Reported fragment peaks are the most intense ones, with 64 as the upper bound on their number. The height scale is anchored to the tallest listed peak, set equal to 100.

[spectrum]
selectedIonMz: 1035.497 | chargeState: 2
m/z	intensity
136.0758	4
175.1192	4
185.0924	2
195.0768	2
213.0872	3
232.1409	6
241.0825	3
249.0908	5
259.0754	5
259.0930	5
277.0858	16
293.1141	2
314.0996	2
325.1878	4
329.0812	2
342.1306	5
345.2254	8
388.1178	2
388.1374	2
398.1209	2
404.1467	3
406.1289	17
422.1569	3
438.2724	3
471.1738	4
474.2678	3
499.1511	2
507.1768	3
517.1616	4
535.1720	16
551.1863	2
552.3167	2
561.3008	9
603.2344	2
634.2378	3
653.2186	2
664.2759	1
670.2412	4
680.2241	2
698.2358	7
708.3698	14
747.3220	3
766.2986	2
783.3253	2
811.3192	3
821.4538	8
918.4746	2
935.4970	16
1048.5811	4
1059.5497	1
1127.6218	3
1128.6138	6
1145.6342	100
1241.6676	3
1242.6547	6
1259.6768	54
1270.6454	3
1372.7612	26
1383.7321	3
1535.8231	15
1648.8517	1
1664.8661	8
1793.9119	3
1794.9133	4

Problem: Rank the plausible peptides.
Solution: M[+15.9949]EEEYLNPINIFSEIGR (confidence 99%)

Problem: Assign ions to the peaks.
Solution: 175.1192: y1, 232.1409: y2, 345.2254: y3, 474.2678: y4, 561.3008: y5, 708.3698: y6, 821.4538: y7, 935.4970: y8, 1048.5811: y9, 1145.6342: y10, 1259.6768: y11, 1372.7612: y12, 1535.8231: y13, 1664.8661: y14, 1793.9119: y15, 277.0858: b2, 406.1289: b3, 535.1720: b4, 698.2358: b5, 811.3192: b6, 918.4746: y8-NH3, 1127.6218: y10-H2O, 1128.6138: y10-NH3, 1241.6676: y11-H2O, 1242.6547: y11-NH3, 213.0872: b2-CH4SO, 259.0754: b2-H2O, 342.1306: b3-CH4SO, 388.1178: b3-H2O, 471.1738: b4-CH4SO, 517.1616: b4-H2O, 634.2378: b5-CH4SO, 680.2241: b5-H2O, 747.3220: b6-CH4SO, 249.0908: a2, 507.1768: a4, 670.2412: a5, 783.3253: a6, 241.0825: internal-EE-H2O, 259.0930: internal-EE, 293.1141: internal-EY, 325.1878: internal-LNP, 388.1374: internal-EEE, 404.1467: internal-EEY-H2O, 422.1569: internal-EEY, 438.2724: internal-LNPI, 136.0758: imm(Y), 1794.9133: y15 iso1

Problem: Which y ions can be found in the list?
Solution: y1, y2, y3, y4, y5, y6, y7, y8, y9, y10, y11, y12, y13, y14 and y15.

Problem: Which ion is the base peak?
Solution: Identity of m/z 1145.6342: y10 - the last 10 residues (PINIFSEIGR), charge 1+.

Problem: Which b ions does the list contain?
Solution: b2, b3, b4, b5 and b6.